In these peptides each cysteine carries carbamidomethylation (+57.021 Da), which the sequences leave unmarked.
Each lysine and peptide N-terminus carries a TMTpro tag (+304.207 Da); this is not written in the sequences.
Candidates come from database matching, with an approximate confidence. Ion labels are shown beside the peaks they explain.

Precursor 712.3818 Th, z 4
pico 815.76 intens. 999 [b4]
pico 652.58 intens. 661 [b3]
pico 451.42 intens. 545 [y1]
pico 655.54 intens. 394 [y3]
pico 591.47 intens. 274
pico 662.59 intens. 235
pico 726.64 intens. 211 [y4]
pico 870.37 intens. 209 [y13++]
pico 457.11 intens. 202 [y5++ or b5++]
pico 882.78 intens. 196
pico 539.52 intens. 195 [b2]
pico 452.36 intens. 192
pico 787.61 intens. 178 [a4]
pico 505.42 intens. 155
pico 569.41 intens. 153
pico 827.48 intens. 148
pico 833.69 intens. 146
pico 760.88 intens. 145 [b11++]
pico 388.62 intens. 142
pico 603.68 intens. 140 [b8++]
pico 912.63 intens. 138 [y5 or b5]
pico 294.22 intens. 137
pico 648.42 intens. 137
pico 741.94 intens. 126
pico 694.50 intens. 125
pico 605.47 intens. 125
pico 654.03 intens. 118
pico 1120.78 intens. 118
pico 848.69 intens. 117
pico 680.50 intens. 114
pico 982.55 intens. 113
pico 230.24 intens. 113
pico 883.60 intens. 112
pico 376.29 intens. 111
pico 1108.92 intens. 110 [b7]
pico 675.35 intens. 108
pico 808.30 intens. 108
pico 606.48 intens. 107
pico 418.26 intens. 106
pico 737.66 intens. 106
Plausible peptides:
  FSLYPPVPGQESSLQWAGM[Oxidation]K	confident
PTMs: oxidation on M19; Chemical formula: C119[13C]14H202N26[15N]4O36S; Precursor mass error: +0.4 ppm; Bond coverage: 9 of 19; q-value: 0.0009; Source protein: Small ribosomal subunit protein uS11m (Mrps11, Q9DCA2); Location: 57-76; Organism: Mus musculus; Measured neutral mass: 2845.498 Da

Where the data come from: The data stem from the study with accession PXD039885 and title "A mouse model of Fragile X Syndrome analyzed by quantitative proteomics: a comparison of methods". Source species: Mus musculus. Experimental condition: material: cerebellum; tmt mix: wild type and Fmr1 knockout. The digestion used trypsin. Fragmentation by HCD; spectra measured on Orbitrap Eclipse. Fragment masses are of low resolution, good to about 0.5 m/z.